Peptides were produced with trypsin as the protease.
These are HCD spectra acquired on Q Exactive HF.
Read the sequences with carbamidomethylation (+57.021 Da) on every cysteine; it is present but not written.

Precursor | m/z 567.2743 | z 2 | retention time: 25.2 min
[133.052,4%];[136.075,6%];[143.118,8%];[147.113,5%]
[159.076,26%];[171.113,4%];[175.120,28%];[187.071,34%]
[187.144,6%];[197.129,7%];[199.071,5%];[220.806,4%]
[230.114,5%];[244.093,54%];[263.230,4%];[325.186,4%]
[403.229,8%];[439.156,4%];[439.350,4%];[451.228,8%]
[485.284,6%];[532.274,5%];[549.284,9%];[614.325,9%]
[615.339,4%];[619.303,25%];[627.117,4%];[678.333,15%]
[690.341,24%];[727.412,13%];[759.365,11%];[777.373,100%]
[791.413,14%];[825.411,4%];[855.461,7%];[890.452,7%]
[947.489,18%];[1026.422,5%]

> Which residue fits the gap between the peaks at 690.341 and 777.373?
Delta = 87.032; match: serine (S) (residue mass 87.032).

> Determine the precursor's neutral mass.
(m/z − 1.00728) × 2 = 1132.534 Da.

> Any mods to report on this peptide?
None.

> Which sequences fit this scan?
DAGLSASELDR
Confidence in the match: very strong, 99%
Other candidates: none close

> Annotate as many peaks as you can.
int. GL-CO = 143.118 | a2 = 159.076 | int. GL = 171.113 | y1 = 175.120 | b2 = 187.071 | b3 = 244.093 | y3 = 403.229 | y4 = 532.274 | y5 = 619.303 | y6 = 690.341 | y7-H2O = 759.365 | y7 = 777.373 | y8 = 890.452 | y9 = 947.489

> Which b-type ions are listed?
b2 and b3.

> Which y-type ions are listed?
y1, y3, y4, y5, y6, y7, y8 and y9.

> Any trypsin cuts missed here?
None.